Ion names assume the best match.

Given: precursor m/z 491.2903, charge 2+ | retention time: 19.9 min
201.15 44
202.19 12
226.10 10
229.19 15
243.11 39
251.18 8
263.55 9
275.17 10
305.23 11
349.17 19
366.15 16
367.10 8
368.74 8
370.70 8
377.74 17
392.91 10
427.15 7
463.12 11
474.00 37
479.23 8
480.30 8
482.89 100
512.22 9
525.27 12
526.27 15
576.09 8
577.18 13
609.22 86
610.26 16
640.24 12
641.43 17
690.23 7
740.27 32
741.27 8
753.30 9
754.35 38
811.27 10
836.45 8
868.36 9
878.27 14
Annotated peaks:
a2 201.15
b2 229.19
y2 275.17
y7(2+) 427.15
y4 525.27
b5-18 576.09
y5 640.24
b6-17 690.23
y6 753.30
Proposed peptide: EVLDHLKK
Chance of being right: 0.98
Mods: none
Molecular formula: C44H76N12O13
Cleavages seen: 5 of 7
Measured neutral mass: 980.566 Da
Order not fixed by the main ion series: H5-L6

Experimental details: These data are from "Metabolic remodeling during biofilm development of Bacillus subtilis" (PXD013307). The biological material was derived from Bacillus subtilis subsp. subtilis NCIB 3610 = ATCC 6051 = DSM 10. The digest was prepared with trypsin. Fragmentation was done with HCD. Fragment tolerance: 0.5 m/z.